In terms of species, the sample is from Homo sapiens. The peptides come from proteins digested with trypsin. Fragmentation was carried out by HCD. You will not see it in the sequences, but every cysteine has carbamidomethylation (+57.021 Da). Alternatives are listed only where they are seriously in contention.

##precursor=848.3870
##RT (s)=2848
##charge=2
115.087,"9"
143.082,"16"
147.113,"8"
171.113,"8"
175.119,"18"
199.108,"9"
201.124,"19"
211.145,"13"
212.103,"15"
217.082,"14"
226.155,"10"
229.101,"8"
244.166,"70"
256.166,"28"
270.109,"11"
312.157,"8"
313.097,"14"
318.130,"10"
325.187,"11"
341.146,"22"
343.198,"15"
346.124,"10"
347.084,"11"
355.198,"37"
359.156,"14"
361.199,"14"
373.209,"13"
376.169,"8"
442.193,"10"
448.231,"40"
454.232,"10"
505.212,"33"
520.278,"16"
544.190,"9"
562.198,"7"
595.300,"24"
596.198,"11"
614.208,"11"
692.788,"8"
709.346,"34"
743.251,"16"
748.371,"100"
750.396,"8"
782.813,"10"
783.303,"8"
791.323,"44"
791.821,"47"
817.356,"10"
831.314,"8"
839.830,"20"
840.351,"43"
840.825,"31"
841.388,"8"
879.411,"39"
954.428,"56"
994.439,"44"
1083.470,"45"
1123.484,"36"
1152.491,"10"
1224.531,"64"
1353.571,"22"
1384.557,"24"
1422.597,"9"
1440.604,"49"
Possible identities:
1) AAISETEDMPMFEPK - 99%
Modified residues: none; Formula: C73H114N16O26S2; Calculated mass: 1694.7532 Da; Precursor error: +3.7 ppm; Share of listed intensity explained: 51%; Bonds covered: 12 of 14; Protein: GON-4-like protein (GON4L, Q3T8J9); Location: 310-324; Organism: Homo sapiens; Neutral mass: 1694.759 Da; Order taken from the database: P10-M11
Assignments:
a2 115.09
b2 143.08
y1 147.11
int. IS 201.12
int. SE 217.08
y2-H2O 226.16
int. MP 229.10
y2 244.17
b3 256.17
int. SET 318.13
b4-H2O 325.19
b4 343.20
int. TED 346.12
y3-H2O 355.20
y3 373.21
int. PMF 376.17
b5-H2O 454.23
int. PMFE 505.21
y4 520.28
y6 748.37
b8 817.36
y7 879.41
y8 994.44
y9 1123.48
y10 1224.53
y11 1353.57
y12-H2O 1422.60
y12 1440.60